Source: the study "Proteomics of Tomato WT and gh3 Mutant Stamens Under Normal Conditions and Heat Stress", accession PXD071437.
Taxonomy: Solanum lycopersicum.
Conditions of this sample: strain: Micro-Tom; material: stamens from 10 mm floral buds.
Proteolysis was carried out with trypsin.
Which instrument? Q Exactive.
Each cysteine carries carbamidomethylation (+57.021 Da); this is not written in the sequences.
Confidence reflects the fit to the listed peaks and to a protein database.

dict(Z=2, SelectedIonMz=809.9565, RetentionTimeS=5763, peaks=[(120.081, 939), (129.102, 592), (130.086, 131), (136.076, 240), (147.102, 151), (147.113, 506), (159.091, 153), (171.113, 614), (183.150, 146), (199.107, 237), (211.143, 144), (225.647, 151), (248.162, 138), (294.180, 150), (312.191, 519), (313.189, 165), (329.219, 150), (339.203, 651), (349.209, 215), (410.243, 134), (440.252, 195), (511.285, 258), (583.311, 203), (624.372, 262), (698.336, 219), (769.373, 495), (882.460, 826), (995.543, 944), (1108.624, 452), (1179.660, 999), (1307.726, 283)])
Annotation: y11 at 1179.660, y9 at 995.543, Imm-F at 120.081, y8 at 882.460, PLQ internal at 339.203, a2 at 171.113, y1-H2O at 129.102, b3 at 312.191, y1 at 147.113, y7 at 769.373, y10 at 1108.624, y12 at 1307.726, b6 at 624.372, b5 at 511.285, b2 at 199.107, y6 at 698.336, y3 at 349.209, y5 at 583.311, b4 at 440.252, LQA internal at 313.189, b3-H2O at 294.180, PL-CO internal at 183.150, PL internal at 211.143, y2 at 248.162, PLQA internal at 410.243, y1-NH3 at 130.086
Leading candidate: TPLQAIILADSFTTK
Estimated confidence: 0.99
Other contenders: none close
Modifications: none
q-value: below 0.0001
Protein's organism: Solanum lycopersicum
Observed mass: 1617.898 Da
Stretches of unproven order: T1-P2, S11-F12